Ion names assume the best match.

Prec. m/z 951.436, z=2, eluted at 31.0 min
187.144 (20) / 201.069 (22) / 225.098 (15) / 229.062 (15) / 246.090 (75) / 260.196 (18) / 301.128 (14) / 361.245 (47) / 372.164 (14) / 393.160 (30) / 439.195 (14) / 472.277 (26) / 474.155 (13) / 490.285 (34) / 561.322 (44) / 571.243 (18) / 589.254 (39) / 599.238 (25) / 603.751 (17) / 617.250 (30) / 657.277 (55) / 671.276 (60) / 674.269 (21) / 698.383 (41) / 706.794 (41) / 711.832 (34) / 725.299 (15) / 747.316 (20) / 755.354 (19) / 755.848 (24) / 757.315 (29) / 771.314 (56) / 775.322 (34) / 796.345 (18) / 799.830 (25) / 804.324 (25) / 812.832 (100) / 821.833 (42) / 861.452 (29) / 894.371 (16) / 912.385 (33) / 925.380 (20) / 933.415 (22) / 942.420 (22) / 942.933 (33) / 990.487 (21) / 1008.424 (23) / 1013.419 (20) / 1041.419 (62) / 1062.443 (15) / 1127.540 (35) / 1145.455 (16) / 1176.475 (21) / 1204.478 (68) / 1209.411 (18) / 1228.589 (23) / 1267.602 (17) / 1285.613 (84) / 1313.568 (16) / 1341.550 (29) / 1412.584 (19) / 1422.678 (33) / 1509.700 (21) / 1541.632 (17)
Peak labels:
m/z 260.20: y(2)
m/z 361.25: y(3)
m/z 490.29: y(4)
m/z 561.32: y(5)
m/z 698.38: y(6)
m/z 861.45: y(7)
m/z 990.49: y(8)
m/z 1127.54: y(9)
m/z 1228.59: y(10)
m/z 1285.61: y(11)
m/z 1422.68: y(12)
m/z 711.83: y(12)^2
m/z 1509.70: y(13)
m/z 755.35: y(13)^2
m/z 246.09: b(2)
m/z 393.16: b(3)
m/z 617.25: b(5)
m/z 674.27: b(6)
m/z 775.32: b(7)
m/z 912.39: b(8)
m/z 1041.42: b(9)
m/z 1204.48: b(10)
m/z 1341.55: b(11)
m/z 671.28: b(11)^2
m/z 1412.58: b(12)
m/z 706.79: b(12)^2
m/z 1541.63: b(13)
m/z 771.31: b(13)^2
m/z 821.83: b(14)^2
m/z 472.28: y(4)-H2O
m/z 1267.60: y(11)-H2O
m/z 229.06: b(2)-NH3
m/z 599.24: b(5)-H2O
m/z 757.32: b(7)-H2O
m/z 894.37: b(8)-H2O
m/z 812.83: b(14)-H2O^2
m/z 589.25: a(5)
m/z 1013.42: a(9)
m/z 942.42: precursor-H2O^2
m/z 942.93: precursor-NH3^2
m/z 225.10: int SH
m/z 301.13: int YH
m/z 372.16: int FSH
m/z 439.20: int HAET
Best match: MNFSHGTHEYHAETIK
P(correct): 0.99
Other possibilities: none close
Modifications: none
Monoisotopic mass: 1900.8526 Da
Intensity explained: 78%
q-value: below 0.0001
Order not fixed by the main ion series: M1-N2, I15-K16

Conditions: Source species: Zalophus californianus. Experimental condition: material: cerebrospinal fluid; setting: stranded animals in rehabilitation, collected post-mortem. The peptides come from proteins digested with trypsin. Spectrometer: Orbitrap Fusion Lumos.